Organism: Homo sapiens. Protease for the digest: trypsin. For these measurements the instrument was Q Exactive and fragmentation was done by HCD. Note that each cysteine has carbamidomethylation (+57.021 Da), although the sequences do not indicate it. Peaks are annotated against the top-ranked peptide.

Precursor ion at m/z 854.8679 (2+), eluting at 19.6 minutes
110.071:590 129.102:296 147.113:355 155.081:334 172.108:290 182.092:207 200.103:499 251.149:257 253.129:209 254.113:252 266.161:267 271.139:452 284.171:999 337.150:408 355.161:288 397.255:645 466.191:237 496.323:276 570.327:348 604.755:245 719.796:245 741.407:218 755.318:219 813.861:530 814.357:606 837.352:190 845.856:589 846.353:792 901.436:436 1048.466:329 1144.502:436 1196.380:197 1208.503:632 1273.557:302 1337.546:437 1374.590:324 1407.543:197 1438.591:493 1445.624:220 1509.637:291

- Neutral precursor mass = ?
  Neutral mass: 1707.721 Da; formula: (m/z − 1.00728) × 2.

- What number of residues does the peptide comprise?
  Peptide length = 14 residues.

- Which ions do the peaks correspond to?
  147.113  y1 +K
284.171  y2 +H
397.255  y3 +L
496.323  y4 +V
741.407  y6 +NM
901.436  y7 +C
1048.466  y8 +M(ox)
1208.503  y9 +C
604.755  y9++
1337.546  y10 +E
1438.591  y11 +T
719.796  y11++
1509.637  y12 +A
755.318  y12++
200.103  b2 +QA
271.139  b3 +A
129.102  y1-H2O
266.161  y2-H2O
1144.502  y9-CH4SO
1374.590  y11-CH4SO
1445.624  y12-CH4SO
182.092  b2-H2O
253.129  b3-H2O
254.113  b3-NH3
355.161  b4-NH3
1196.380  b10-NH3
1407.543  b12-H2O
172.108  a2
845.856  prec-H2O++
846.353  prec-NH3++
251.149  internal LH
110.071  immonium H

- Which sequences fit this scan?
  QAATECM(ox)CNMVLHK
Certainty: 99%

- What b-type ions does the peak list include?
  b2 and b3.

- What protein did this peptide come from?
  Protein unc-45 homolog B (UNC45B, Q8IWX7), residues 779 to 792.